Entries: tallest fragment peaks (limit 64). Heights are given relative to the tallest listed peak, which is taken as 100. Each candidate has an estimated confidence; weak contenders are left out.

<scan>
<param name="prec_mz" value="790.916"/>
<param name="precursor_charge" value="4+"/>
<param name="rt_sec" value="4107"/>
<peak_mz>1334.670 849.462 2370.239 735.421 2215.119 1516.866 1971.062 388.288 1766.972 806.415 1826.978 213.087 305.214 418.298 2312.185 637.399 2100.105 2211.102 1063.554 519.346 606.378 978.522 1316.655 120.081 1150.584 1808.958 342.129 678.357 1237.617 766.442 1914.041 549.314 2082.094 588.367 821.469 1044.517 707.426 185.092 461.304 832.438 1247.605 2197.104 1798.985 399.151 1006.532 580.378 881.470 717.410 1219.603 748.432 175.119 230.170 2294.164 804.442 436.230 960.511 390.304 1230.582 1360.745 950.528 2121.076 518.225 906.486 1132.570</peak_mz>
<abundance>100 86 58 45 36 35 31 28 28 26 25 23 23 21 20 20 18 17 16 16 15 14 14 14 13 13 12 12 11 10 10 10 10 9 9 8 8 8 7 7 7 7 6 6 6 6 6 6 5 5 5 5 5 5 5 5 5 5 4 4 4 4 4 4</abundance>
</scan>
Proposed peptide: [TMTpro]-ITSENPDEGFK[TMTpro]PSSGTVQELNFR
Confidence in the match: 99%
Modifications: a TMTpro tag on the N-terminus and a TMTpro tag on K11; Calculated monoisotopic mass: 3159.6334 Da; Intensity explained: 81%; Cleavages seen: 20 of 22
Ions assigned: 120.081 immonium F, 175.119 y(1), 185.092 int. PS, 213.087 int. PD, 305.214 intact tag, 342.129 int. PDE, 390.304 a(1), 399.151 int. PDEG, 418.298 b(1), 436.230 y(3), 519.346 b(2), 549.314 y(4), 580.378 int. FK[TMTpro], 588.367 b(3)-H2O, 606.378 b(3), 637.399 int. GFK[TMTpro], 678.357 y(5), 707.426 a(4), 717.410 b(4)-H2O, 735.421 b(4), 766.442 int. EGFK[TMTpro], 806.415 y(6), 821.469 a(5), 832.438 b(5)-NH3, 849.462 b(5), 978.522 int. PDEGFK[TMTpro], 1006.532 y(8), 1044.517 b(7)-NH3, 1063.554 y(9), 1132.570 y(10)-H2O, 1150.584 y(10), 1219.603 y(11)-H2O, 1230.582 b(9)-NH3, 1237.617 y(11), 1247.605 b(9), 1316.655 y(12)-H2O, 1334.670 y(12), 1766.972 y(13), 1798.985 a(11), 1808.958 b(11)-H2O, 1826.978 b(11), 1914.041 y(14), 1971.062 y(15), 2082.094 y(16)-H2O, 2100.105 y(16), 2197.104 y(17)-H2O, 2215.119 y(17), 2294.164 y(18)-H2O, 2312.185 y(18)

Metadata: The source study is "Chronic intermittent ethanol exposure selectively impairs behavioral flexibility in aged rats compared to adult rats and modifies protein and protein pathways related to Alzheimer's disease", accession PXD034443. In terms of species, the sample is from Rattus norvegicus. The protease here was trypsin. Measured on Q Exactive HF.